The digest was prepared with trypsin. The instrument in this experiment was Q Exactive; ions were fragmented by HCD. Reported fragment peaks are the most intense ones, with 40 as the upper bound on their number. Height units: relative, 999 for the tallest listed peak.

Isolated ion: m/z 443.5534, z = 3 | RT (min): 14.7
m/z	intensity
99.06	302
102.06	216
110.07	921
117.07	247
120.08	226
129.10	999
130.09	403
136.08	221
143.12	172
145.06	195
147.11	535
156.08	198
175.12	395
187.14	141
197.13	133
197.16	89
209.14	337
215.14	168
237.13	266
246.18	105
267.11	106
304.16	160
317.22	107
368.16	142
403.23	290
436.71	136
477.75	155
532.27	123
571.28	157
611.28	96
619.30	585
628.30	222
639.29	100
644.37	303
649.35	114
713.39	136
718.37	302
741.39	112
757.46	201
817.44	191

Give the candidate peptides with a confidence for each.
GSTEHVVSEVER
Conf.: almost certain

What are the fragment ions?
102.06 [E immonium], 110.07 [H immonium], 117.07 [a2+], 145.06 [b2+], 175.12 [y1+], 304.16 [y2+], 368.16 [int(TEH)], 403.23 [y3+], 477.75 [y8++], 532.27 [y4+], 611.28 [b6+], 619.30 [y5+], 718.37 [y6+], 817.44 [y7+]

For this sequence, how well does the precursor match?
The theoretical m/z is 443.5529, which gives an error of +1.2 ppm.

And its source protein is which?
Thermosome subunit beta (thsB, O26885, Methanothermobacter thermautotrophicus), residues 371 to 382.